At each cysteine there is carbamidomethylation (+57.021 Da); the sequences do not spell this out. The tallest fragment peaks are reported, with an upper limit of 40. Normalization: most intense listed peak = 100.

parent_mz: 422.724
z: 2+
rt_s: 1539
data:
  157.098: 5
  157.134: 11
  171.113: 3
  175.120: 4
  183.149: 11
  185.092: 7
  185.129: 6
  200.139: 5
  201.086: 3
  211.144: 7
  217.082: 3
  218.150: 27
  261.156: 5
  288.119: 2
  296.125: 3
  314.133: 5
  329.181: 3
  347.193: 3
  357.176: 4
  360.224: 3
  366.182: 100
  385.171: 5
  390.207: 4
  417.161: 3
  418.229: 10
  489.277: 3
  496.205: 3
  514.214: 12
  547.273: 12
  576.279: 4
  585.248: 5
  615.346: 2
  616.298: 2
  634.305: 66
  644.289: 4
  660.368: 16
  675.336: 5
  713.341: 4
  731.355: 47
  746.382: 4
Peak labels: 218.15 (y2) | 347.19 (y3) | 418.23 (y4) | 547.27 (y5) | 634.31 (y6) | 731.36 (y7) | 366.18 (y7++) | 211.14 (b2) | 200.14 (y2-H2O) | 329.18 (y3-H2O) | 616.30 (y6-H2O) | 713.34 (y7-H2O) | 357.18 (y7-H2O++) | 183.15 (a2) | 157.10 (internal PS-CO) | 185.09 (internal PS) | 201.09 (internal EA) | 217.08 (internal SE) | 288.12 (internal SEA) | 296.13 (internal PSE-H2O) | 314.13 (internal PSE) | 385.17 (internal PSEA) | 417.16 (internal SEAE) | 514.21 (internal PSEAE) | 585.25 (internal PSEAEA)
Best candidate: LPSEAEAK
Posterior probability: 0.99
Modified residues: none
Elemental formula: C36H61N9O14
Calculated mass: 843.4338 Da
Explained intensity: 82%
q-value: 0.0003
Source protein: citrate synthase (unknown stereospecificity) (gltA, O66541)
Residues: 46-53
Species: Aquifex aeolicus
Neutral mass: 843.433 Da
Termini: one end was not made by the enzyme
Order not shown by the fragments: A7-K8

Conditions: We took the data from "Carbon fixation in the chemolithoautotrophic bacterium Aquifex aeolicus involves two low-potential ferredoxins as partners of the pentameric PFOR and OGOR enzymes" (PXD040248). Species: Aquifex aeolicus. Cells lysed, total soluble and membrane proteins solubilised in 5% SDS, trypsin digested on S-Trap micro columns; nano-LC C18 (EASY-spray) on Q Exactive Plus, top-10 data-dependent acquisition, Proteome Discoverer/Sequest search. Conditions of this sample: strain: VF5; material: cells; medium: SME mineral medium with thiosulfate under H2/CO2; time: late exponential phase; extract: total protein extract (5% SDS), S-Trap digestion. Digestion: trypsin. Fragmentation mode: HCD.